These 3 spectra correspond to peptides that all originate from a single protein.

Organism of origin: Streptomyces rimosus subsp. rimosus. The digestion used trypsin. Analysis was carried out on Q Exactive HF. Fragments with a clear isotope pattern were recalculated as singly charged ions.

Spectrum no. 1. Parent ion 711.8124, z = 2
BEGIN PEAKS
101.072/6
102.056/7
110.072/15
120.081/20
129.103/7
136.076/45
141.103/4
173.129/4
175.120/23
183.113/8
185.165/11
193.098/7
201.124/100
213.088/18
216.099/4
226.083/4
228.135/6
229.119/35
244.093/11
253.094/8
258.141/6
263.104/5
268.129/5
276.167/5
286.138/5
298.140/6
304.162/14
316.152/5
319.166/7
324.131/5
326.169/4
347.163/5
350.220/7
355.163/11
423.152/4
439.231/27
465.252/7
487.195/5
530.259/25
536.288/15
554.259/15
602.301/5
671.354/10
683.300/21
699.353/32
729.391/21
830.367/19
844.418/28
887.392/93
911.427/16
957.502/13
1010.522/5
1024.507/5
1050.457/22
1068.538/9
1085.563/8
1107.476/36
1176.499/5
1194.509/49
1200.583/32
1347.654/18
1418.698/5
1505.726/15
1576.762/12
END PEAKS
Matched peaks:
175.120: y1
276.167: y2
439.231: y3
554.259: y4
683.300: y5
830.367: y6
887.392: y7
1050.457: y8
1107.476: y9
1194.509: y10
229.119: b2
316.152: b3
1176.499: y10-H2O
298.140: b3-H2O
355.163: b4-H2O
201.124: a2
102.056: imm(E)
120.081: imm(F)
136.076: imm(Y)
Leading candidate: DLSGYGFEDYTR
Conf.: 0.99

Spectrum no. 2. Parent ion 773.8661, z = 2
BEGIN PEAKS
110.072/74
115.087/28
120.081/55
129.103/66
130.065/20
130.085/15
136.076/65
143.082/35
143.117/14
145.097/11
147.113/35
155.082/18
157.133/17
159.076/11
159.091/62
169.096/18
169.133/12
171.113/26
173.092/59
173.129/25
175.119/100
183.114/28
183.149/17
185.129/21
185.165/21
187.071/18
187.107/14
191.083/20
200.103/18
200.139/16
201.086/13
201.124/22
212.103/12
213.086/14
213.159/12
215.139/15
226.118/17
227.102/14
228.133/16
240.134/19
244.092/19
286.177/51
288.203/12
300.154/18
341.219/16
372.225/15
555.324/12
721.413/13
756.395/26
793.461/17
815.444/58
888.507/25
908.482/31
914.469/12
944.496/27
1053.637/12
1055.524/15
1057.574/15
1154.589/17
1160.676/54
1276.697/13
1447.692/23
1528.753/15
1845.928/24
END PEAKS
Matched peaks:
175.119: y1
288.203: y2
793.461: y7
908.482: y8
1055.524: y9
143.082: b2
200.103: b3
1154.589: y10-CH4SO
115.087: a2
120.081: imm(F)
136.076: imm(Y)
Leading candidate: AAGEYM[Oxidation]DGFTSIIR
Conf.: 0.99

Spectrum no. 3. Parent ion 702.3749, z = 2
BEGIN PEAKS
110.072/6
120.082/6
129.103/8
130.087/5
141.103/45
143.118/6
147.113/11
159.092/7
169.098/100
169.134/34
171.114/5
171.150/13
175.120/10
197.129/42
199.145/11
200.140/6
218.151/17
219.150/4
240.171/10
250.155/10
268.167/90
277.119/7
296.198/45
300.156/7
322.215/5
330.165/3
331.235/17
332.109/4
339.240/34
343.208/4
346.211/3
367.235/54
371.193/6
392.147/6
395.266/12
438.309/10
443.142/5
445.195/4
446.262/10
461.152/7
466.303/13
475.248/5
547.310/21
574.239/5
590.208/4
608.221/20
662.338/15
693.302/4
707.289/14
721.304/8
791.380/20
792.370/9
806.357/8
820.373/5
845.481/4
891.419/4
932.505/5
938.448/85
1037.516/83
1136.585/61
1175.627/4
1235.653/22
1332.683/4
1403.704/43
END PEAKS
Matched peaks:
147.113: y1
218.151: y2
331.235: y3
446.262: y4
547.310: y5
662.338: y6
791.380: y7
938.448: y8
1037.516: y9
1136.585: y10
1235.653: y11
169.098: b2
268.167: b3
367.235: b4
466.303: b5
129.103: y1-H2O
130.087: y1-NH3
200.140: y2-H2O
250.155: b3-H2O
141.103: a2
240.171: a3
339.240: a4
438.309: a5
169.134: int. PV-CO
171.150: int. VV-CO
197.129: int. PV
199.145: int. VV
277.119: int. FE
296.198: int. PVV
300.156: int. DIA
330.165: int. TDI
332.109: int. DTD
346.211: int. VVF
392.147: int. FED
395.266: int. PVVV
445.195: int. DTDI
461.152: int. EDTD
120.082: imm(F)
Leading candidate: APVVVFEDTDIAK
Conf.: 0.99

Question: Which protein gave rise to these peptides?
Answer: Gamma-aminobutyraldehyde dehydrogenase (prr2, A0ABY3Z2F9).

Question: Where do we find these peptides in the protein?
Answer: AAGEYMDGFTSIIR (128-141), APVVVFEDTDIAK (261-273), DLSGYGFEDYTR (463-474).

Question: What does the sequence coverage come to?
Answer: Sequence coverage is 8% (39 of 484 residues).